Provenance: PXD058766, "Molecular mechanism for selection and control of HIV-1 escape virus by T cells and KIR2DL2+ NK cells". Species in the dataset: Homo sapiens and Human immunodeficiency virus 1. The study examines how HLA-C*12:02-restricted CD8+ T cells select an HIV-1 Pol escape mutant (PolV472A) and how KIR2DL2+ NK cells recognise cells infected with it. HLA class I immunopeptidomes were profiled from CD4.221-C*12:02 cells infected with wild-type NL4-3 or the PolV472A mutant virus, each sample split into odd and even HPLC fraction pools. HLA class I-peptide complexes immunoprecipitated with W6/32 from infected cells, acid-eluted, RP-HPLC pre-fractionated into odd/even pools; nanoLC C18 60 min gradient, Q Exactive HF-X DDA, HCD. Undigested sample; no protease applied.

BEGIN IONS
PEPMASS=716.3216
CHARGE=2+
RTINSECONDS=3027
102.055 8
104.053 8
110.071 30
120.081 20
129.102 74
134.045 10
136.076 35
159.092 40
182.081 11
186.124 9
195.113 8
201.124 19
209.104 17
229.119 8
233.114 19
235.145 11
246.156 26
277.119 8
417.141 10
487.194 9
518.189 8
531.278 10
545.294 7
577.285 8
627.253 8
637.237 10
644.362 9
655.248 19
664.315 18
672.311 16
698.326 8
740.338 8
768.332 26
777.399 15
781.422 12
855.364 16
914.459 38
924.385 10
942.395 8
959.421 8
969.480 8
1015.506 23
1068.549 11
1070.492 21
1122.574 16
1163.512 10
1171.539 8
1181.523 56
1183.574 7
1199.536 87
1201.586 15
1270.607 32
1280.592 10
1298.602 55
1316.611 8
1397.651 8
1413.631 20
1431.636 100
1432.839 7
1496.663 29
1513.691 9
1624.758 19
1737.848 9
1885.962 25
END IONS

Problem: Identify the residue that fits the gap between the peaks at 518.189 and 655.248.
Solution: The spacing of 137.059 matches histidine (H), whose residue mass is 137.059.

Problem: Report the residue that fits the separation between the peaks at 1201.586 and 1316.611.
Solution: The gap amounts to 115.025; the matching residue is aspartate (D) at residue mass 115.027.

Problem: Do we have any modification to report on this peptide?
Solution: No, nothing to report.

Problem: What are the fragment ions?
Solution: 134.05 [y1] | 233.11 [y2] | 577.29 [y5] | 664.32 [y6] | 777.40 [y7] | 914.46 [y8] | 1015.51 [y9] | 1201.59 [y10] | 1316.61 [y11] | 417.14 [b3] | 518.19 [b4] | 655.25 [b5] | 768.33 [b6] | 855.36 [b7] | 942.40 [b8] | 1070.49 [b9] | 1199.54 [b10] | 1298.60 [b11] | 1183.57 [y10-H2O] | 637.24 [b5-H2O] | 924.39 [b8-H2O] | 1181.52 [b10-H2O] | 1280.59 [b11-H2O] | 627.25 [a5] | 740.34 [a6] | 1171.54 [a10] | 1270.61 [a11] | 1431.64 [p] | 201.12 [LS internal] | 229.12 [EV internal] | 102.06 [imm. E] | 110.07 [imm. H] | 159.09 [imm. W]

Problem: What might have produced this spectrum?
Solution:
  DDWTHLSSKEVD (firm)

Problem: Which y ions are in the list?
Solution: y1, y2, y5, y6, y7, y8, y9, y10 and y11.

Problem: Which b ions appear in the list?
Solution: b3, b4, b5, b6, b7, b8, b9, b10 and b11.